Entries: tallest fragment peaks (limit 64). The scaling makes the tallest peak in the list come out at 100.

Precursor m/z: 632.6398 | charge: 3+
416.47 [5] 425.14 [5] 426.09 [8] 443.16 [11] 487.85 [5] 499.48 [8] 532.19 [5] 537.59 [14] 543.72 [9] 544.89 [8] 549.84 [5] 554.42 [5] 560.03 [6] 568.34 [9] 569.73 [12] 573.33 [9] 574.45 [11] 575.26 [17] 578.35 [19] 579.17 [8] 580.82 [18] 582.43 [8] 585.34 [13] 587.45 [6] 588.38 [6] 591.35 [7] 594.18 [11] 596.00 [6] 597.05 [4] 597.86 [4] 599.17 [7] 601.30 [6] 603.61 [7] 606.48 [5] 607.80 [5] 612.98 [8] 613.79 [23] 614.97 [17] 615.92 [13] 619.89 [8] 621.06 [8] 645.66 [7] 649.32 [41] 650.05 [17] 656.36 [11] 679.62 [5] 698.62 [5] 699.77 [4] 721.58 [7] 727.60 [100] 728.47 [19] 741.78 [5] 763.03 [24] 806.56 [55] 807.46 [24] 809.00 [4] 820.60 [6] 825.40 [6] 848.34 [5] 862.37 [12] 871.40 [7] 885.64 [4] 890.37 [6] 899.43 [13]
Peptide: VGQSAGVAAGSAQSNGGAHGGR - very strong
PTMs: none | Calculated monoisotopic mass: 1894.8994 Da | Error: -1.0 ppm | Matched intensity: 40% | Bonds covered: 8 of 21 | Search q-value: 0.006 | Taxon: Chlamydomonas reinhardtii | Observed mass: 1894.898 Da
Annotation: 727.60 (y17^2+) | 806.56 (y19^2+) | 649.32 (y15^2+) | 763.03 (y18^2+) | 613.79 (y14^2+) | 578.35 (y13^2+) | 580.82 (y20^3+) | 443.16 (b5 or b11^2+) | 599.17 (b7) | 554.42 (y6)

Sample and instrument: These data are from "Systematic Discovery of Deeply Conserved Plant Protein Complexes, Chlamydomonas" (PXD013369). The biological material was derived from Chlamydomonas reinhardtii. Sample details: run type: fraction series; strain: UTEX 2337 (cell wall-less); material: whole cells; extract: nuclear extract (CelLytic PN kit); method: size exclusion fractionation (BioSep-SEC-s4000), Orbitrap Fusion; fraction: 14. Digestion enzyme: trypsin. MS2 resolution: low (0.5 m/z tolerance).